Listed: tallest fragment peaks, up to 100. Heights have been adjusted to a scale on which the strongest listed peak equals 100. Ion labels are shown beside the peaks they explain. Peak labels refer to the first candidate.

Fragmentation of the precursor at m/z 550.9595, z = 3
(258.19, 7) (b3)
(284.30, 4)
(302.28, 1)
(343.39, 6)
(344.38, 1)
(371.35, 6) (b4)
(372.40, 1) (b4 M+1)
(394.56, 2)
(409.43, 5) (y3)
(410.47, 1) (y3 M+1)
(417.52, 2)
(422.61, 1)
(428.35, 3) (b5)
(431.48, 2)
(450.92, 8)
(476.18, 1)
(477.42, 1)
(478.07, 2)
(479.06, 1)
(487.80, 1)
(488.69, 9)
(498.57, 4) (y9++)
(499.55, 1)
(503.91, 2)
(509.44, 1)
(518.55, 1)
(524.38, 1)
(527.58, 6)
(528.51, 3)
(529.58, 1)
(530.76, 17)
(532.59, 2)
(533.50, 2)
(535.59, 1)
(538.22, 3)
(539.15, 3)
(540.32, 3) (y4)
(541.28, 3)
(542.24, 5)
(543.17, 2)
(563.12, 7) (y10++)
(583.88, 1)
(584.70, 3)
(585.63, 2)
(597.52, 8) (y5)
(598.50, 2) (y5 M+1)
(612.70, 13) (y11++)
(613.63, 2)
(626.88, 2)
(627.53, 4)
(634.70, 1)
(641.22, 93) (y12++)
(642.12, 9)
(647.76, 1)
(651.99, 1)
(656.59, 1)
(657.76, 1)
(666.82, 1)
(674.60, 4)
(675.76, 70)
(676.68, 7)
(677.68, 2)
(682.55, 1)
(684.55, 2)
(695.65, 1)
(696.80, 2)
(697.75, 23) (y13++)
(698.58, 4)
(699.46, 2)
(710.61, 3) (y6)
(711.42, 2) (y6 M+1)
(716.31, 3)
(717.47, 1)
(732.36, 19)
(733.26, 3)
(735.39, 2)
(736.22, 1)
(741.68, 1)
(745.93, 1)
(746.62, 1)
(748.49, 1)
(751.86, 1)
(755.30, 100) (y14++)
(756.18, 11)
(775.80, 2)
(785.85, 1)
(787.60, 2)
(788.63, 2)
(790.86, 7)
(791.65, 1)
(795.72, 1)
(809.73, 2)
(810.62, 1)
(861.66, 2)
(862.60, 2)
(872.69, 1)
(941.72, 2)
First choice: AADLGVESVVIGMPHR
Probability: 0.50
Also possible: AADLGVDSIVIGMPHR (prob. 0.50)
Measured neutral mass: 1649.857 Da

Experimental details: The sample was obtained from Selaginella moellendorffii. Sample conditions: run type: fraction series; material: green tissue; extract: native protein extract, size exclusion chromatography; fraction: SEC fraction 20. The proteins underwent trypsin digestion. Note that the instrument was Orbitrap Fusion Lumos. Fragments were measured at unit resolution, so match them within 0.5 m/z.